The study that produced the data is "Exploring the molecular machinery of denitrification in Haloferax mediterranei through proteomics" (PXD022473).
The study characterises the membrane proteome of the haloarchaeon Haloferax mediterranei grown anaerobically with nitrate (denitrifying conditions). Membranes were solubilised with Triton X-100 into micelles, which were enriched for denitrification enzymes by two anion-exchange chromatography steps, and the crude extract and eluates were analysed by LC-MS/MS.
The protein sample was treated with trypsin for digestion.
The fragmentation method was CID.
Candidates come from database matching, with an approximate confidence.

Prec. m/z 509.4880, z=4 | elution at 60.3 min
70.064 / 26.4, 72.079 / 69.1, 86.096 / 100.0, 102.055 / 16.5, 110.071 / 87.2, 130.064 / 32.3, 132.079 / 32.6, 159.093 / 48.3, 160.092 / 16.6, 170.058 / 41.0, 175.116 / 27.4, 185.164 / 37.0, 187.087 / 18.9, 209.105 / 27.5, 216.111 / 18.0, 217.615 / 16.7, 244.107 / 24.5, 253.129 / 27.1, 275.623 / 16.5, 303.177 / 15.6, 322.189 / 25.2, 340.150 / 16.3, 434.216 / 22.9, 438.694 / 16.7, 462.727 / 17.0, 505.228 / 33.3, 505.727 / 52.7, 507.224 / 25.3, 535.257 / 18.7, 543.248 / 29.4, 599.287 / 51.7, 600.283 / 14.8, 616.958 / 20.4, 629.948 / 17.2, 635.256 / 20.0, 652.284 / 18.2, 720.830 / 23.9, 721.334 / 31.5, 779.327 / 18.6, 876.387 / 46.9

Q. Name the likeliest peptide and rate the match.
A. WDHGVGWLAHPDETMQR
Confidence: 99%

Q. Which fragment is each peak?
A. imm P 70.064, imm V 72.079, imm L/I 86.096, imm E 102.055, imm H 110.071, imm W 159.093, y1 175.116, int(GW-CO) 216.111, y3++ 217.615, int(GW) 244.107, y2 303.177, int(LAH) 322.189, y3 434.216, y7++ 438.694, precursor-NH3++++ 505.228, y8++ 507.224, y4 535.257, y10++ 599.287, y16+++ 616.958, b6 652.284, y12++ 720.830, y12++ isotope 721.334, y6 779.327, y7 876.387

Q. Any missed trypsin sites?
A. No.

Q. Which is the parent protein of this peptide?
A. MBL fold metallo-hydrolase (C439_02602, M0J968), residues 26 to 42 (shared; other genes: 1).